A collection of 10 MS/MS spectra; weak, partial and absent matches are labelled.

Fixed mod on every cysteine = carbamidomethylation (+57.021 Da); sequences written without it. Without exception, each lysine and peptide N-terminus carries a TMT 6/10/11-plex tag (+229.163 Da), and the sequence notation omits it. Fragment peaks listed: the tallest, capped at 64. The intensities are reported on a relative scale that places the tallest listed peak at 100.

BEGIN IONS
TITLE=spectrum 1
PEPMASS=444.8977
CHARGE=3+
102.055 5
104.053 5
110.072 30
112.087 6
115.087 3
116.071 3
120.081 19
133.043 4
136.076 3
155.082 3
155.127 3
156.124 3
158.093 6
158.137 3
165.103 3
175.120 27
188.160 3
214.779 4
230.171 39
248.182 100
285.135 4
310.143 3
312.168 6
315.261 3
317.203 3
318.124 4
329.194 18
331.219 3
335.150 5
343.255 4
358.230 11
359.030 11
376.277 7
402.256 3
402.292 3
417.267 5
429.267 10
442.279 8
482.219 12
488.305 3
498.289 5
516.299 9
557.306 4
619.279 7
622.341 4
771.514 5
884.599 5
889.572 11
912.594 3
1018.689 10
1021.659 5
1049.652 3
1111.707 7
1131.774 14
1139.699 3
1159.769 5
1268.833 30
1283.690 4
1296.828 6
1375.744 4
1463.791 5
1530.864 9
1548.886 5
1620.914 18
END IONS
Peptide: QASMEDIPGR
Confidence in the match: firm, 99%
Residues the ladder does not order: M4-E5, P8-G9
Fragment ions: imm(E) 102.055 | imm(M) 104.053 | imm(R-NH3) 112.087 | y1-NH3 158.093 | y3++ 165.103 | y1 175.120 | whole tag 230.171 | y3-NH3 312.168 | y3 329.194 | b1 358.230 | b2 429.267 | y4 442.279 | a3 488.305 | b3-H2O 498.289 | b3 516.299 | y5 557.306

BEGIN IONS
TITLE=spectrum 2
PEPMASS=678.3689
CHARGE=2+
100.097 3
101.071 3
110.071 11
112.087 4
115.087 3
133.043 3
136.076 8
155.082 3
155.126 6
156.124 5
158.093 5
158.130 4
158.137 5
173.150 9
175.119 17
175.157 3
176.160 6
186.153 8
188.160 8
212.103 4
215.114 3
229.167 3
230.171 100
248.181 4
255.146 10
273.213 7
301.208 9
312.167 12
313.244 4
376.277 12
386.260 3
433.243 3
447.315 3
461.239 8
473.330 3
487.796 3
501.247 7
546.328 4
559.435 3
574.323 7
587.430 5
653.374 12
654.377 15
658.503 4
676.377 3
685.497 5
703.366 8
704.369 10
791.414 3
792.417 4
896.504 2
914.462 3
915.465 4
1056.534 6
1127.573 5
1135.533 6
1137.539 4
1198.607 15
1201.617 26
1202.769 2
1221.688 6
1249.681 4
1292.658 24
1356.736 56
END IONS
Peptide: ACLEPGGLGPR
Confidence in the match: firm, 99%
Residues the ladder does not order: P5-G7, L8-P10
Fragment ions: imm(R-NH3) 112.087 | imm(C(cam)) 133.043 | y1-NH3 158.093 | y1 175.119 | whole tag 230.171 | y2-NH3 255.146 | a1 273.213 | b1 301.208 | y3-NH3 312.167 | a2 433.243 | b2 461.239 | a3 546.328 | b3 574.323 | y7 653.374 | b4 703.366 | b7 914.462

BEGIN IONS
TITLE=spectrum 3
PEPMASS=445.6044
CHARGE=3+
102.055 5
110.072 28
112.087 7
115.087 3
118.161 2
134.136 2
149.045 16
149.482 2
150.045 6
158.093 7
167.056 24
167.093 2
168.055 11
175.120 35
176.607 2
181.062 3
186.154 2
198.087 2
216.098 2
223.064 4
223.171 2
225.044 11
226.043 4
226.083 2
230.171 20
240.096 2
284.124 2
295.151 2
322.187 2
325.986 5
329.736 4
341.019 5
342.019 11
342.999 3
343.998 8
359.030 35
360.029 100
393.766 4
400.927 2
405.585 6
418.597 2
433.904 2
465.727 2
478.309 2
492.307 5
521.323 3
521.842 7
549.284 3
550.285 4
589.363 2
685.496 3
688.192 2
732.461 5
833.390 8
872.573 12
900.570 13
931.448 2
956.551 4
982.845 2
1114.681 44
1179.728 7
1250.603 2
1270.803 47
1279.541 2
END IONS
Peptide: AKQNM[+15.9949]IR
Confidence in the match: good, 90%
Residues the ladder does not order: A1-K2, M5-I6
Fragment ions: imm(R-NH3) 112.087 | y1-NH3 158.093 | y1 175.120 | whole tag 230.171 | b2++ 329.736 | b3++ 393.766 | y4 549.284 | a4 872.573 | b4 900.570

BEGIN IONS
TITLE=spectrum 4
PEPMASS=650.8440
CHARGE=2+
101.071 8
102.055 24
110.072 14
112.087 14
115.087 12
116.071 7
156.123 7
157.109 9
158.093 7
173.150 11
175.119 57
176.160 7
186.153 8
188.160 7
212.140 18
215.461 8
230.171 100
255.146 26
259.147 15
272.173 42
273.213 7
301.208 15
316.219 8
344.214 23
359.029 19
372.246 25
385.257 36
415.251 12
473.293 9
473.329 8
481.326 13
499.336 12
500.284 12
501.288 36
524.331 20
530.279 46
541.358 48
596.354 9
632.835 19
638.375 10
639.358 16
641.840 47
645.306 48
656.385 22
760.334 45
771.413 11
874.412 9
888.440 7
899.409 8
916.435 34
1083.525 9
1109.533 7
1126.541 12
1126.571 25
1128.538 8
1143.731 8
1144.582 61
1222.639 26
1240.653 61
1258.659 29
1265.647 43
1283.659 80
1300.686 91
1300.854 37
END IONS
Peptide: NADDDRIPR
Confidence in the match: firm, 99%
Residues the ladder does not order: none
Fragment ions: imm(R-NH3) 112.087 | y1-H2O 157.109 | y1-NH3 158.093 | y1 175.119 | whole tag 230.171 | y2-NH3 255.146 | y2 272.173 | a1 316.219 | b1 344.214 | y3 385.257 | b2 415.251 | y4-NH3 524.331 | b3 530.279 | y4 541.358 | y5-H2O 638.375 | y5-NH3 639.358 | p-H2O++ 641.840 | b4 645.306 | y5 656.385 | b5 760.334 | y6 771.413 | a6 888.440 | b6-NH3 899.409 | b6 916.435 | b8 1126.571 | p 1300.686

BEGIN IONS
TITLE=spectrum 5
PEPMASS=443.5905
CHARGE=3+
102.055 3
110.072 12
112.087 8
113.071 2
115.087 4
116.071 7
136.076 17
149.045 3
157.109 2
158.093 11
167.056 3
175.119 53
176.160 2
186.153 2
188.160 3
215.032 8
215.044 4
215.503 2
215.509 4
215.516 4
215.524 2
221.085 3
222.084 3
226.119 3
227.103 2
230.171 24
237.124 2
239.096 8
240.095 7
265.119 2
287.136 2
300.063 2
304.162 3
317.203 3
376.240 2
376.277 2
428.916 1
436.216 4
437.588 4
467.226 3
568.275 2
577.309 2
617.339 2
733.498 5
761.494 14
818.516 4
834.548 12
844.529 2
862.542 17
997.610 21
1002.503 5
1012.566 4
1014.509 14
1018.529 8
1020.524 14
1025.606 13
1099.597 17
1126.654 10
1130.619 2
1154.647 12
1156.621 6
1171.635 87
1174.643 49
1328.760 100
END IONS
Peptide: SSKTYER
Confidence in the match: firm, 98%
Residues the ladder does not order: S2-K3
Fragment ions: imm(E) 102.055 | imm(R-NH3) 112.087 | imm(Y) 136.076 | y1-H2O 157.109 | y1-NH3 158.093 | y1 175.119 | whole tag 230.171 | y2-NH3 287.136 | y2 304.162 | b1 317.203 | a2 376.240 | p-H2O+++ 437.588 | y3 467.226 | y4 568.275 | a3 733.498 | b3 761.494 | a4 834.548 | b4-H2O 844.529 | b4 862.542 | a5 997.610 | y6 1012.566 | b5 1025.606 | a6 1126.654 | b6 1154.647 | p 1328.760

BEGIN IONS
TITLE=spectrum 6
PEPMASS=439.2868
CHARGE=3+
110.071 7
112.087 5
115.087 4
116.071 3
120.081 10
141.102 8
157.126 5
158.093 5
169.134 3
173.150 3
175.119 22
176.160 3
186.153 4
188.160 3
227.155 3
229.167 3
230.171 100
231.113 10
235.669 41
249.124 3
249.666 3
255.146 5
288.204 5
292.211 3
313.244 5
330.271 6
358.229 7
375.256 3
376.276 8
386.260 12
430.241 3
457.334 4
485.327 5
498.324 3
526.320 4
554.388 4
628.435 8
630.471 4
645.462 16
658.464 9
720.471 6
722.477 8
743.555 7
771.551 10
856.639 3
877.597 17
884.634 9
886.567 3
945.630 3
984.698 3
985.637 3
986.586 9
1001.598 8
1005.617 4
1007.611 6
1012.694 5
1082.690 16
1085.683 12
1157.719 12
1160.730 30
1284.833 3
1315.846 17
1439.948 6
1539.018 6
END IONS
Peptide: AKILQER
Confidence in the match: fair, 75%
Competing matches: AKLLQER [speculative, 15%]
The I/L forms fit the peaks equally well.
Fragment ions, assuming the first: imm(R-NH3) 112.087 | y1-NH3 158.093 | y1 175.119 | whole tag 230.171 | a2 630.471 | b2 658.464 | a3 743.555 | b3 771.551 | a4 856.639 | b4 884.634 | a5 984.698 | b5 1012.694 | p 1315.846

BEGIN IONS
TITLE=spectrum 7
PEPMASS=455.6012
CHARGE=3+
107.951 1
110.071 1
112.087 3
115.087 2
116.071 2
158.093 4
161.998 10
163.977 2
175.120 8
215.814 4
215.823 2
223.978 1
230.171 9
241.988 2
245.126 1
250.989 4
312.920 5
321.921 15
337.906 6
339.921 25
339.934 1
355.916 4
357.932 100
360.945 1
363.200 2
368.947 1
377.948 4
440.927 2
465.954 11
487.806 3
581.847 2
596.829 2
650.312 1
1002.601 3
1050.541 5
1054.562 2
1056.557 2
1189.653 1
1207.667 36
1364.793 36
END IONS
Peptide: QKTGETSR
Confidence in the match: good, 90%
Residues the ladder does not order: Q1-K2, T3-E5, T6-S7
Fragment ions: imm(R-NH3) 112.087 | y1-NH3 158.093 | y1 175.120 | whole tag 230.171 | y2-NH3 245.126 | y3 363.200 | y6 650.312 | b5 1002.601 | p 1364.793

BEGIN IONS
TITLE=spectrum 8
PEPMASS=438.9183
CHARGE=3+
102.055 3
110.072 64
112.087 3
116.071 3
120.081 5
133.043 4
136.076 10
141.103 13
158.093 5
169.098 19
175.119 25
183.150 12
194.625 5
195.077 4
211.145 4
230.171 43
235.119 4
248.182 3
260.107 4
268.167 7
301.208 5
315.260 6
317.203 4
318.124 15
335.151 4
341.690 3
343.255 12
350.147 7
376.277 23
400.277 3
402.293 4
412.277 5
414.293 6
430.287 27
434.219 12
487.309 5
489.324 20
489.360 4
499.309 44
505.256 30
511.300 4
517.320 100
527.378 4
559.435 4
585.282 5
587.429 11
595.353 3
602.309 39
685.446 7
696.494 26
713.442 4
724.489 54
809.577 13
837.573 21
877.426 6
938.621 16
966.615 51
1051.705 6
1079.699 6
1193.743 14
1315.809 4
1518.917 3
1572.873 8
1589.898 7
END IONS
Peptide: LSSPVPAVCR
Confidence in the match: firm, 99%
Residues the ladder does not order: P4-V5
Fragment ions: imm(R-NH3) 112.087 | imm(C(cam)) 133.043 | y1-NH3 158.093 | y1 175.119 | whole tag 230.171 | int. VPA 268.167 | a1 315.260 | y2-NH3 318.124 | y2 335.151 | b1 343.255 | a2 402.293 | b2-H2O 412.277 | b2 430.287 | y3 434.219 | a3 489.324 | b3-H2O 499.309 | y4 505.256 | b3 517.320 | y5-NH3 585.282 | y5 602.309 | a5 685.446 | b5 713.442

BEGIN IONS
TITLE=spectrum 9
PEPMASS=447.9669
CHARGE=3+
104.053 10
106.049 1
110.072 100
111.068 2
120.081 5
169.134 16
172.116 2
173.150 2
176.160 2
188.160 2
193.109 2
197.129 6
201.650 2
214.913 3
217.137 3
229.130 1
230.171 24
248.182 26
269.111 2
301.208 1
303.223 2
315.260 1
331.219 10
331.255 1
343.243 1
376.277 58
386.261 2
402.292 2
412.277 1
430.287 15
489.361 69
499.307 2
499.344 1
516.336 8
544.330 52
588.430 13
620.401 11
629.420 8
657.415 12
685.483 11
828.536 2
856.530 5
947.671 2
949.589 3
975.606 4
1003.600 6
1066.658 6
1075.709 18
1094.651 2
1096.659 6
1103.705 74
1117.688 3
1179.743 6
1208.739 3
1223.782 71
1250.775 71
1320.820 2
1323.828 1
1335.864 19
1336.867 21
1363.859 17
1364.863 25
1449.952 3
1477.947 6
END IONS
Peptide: TVNIPVLK
Confidence in the match: firm, 99%
Residues the ladder does not order: none
Fragment ions: whole tag 230.171 | a1 303.223 | b1 331.219 | y4++ 343.243 | y1 376.277 | a2 402.292 | b2-H2O 412.277 | b2 430.287 | y2 489.361 | a3 516.336 | b3 544.330 | y3 588.430 | a4 629.420 | b4 657.415 | y4 685.483 | b7-NH3 949.589

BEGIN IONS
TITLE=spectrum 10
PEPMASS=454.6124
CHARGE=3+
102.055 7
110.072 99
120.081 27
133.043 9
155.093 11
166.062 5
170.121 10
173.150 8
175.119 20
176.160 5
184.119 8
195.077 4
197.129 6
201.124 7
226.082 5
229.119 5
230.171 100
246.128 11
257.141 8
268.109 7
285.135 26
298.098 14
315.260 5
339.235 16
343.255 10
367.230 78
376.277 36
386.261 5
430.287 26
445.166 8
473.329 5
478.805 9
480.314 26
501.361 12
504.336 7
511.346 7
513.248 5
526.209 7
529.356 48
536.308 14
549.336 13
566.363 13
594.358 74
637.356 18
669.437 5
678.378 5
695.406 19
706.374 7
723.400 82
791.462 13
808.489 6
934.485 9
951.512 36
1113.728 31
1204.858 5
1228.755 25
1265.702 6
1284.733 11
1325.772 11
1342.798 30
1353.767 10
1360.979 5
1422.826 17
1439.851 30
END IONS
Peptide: LSVPVTCK
Confidence in the match: good, 90%
Residues the ladder does not order: P4-V5
Fragment ions: imm(C(cam)) 133.043 | whole tag 230.171 | a1 315.260 | b1 343.255 | y1 376.277 | b2 430.287 | a3 501.361 | b3-H2O 511.346 | b3 529.356 | y2 536.308 | y3 637.356

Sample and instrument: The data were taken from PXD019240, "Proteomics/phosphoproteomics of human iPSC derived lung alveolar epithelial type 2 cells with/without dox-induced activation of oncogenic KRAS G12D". The sample was prepared from Homo sapiens. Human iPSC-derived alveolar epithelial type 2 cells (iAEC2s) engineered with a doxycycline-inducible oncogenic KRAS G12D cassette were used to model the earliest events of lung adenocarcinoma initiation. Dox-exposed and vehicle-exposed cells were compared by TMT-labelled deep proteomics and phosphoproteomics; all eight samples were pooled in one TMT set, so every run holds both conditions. Digested with trypsin. The data come from Q Exactive HF-X. Peaks come from MaxQuant's processed lists, in which most multiply charged fragments are given as 1+.